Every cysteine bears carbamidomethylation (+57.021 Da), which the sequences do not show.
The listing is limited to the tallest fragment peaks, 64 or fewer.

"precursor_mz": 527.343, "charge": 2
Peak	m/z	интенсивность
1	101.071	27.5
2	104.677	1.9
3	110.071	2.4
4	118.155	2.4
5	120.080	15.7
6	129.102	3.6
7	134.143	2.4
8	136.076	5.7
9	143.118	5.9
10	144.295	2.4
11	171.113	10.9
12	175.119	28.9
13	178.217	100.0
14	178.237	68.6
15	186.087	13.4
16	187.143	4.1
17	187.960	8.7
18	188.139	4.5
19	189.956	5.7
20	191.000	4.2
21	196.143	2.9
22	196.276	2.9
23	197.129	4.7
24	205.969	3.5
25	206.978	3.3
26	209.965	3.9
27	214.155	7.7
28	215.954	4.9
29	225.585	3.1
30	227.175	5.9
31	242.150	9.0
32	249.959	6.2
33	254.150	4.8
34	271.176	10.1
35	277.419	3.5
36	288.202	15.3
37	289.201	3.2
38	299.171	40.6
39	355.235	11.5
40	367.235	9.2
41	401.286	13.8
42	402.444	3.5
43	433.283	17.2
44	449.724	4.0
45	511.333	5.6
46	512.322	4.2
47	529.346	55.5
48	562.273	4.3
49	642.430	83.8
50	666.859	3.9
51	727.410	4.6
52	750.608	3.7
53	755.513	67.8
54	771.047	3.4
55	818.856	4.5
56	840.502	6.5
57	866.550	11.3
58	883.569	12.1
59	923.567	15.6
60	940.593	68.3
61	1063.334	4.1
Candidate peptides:
- LGQLIQILR (0.50)
- LGQLLQILR (0.50)
These differ only by I and L, which have the same mass.
Precursor neutral mass: 1052.671 Da
Fragment ions for the first candidate: 642.430 y5, 940.593 y8, 755.513 y6, 529.346 y4, 299.171 b3, 175.119 y1, 101.071 imm(Q), 923.567 y8-NH3, 288.202 y2, 401.286 y3, 186.087 int. GQ, 883.569 y7, 355.235 int. QLI, 866.550 y7-NH3, 171.113 b2, 271.176 a3, 242.150 int. QL, 214.155 int. QL-CO, 227.175 int. LI, 143.118 a2, 511.333 y4-H2O, 512.322 y4-NH3

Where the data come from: Sample organism: Arabidopsis thaliana. Protein cleavage by trypsin. Fragmentation type: HCD.